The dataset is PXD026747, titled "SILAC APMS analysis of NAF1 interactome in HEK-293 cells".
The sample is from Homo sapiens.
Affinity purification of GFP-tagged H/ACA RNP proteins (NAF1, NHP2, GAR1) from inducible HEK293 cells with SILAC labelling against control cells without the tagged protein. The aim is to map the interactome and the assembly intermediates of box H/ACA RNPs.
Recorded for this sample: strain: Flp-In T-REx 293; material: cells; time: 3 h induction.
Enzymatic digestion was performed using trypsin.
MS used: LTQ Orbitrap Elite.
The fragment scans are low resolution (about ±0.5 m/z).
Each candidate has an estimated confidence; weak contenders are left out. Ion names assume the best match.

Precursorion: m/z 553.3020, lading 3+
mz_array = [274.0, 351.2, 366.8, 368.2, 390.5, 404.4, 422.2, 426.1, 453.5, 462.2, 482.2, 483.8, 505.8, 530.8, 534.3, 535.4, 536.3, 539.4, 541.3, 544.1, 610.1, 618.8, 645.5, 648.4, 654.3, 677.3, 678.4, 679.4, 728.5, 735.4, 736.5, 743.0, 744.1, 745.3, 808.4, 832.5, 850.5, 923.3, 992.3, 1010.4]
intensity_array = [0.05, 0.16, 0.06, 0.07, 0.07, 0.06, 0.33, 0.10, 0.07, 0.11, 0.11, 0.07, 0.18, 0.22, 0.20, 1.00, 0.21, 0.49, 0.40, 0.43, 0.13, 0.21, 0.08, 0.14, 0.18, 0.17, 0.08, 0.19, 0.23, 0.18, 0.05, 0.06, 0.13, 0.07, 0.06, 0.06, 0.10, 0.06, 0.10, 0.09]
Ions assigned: 735.4: y6, 368.2: y6++, 850.5: y7, 426.1: y7++, 482.2: y8++, 808.4: b7, 923.3: b8, 462.2: b8++, 832.5: y7-H2O, 677.3: b6-H2O, 678.4: b6-H2O M+1, 736.5: y6 M+1
Match: KNLPLELDFLNEGR, probability 0.90
Modifications: none
Elemental formula: C74H120N20O23
Precursor error: +0.4 ppm
Intensity explained: 17%
Cleavages seen: 3 of 13
Source protein: AarF domain-containing protein kinase 1 (ADCK1, Q86TW2)
Position in protein: 225-238
Precursor neutral mass: 1656.884 Da
Order not fixed by the main ion series: K1-E6, F9-R14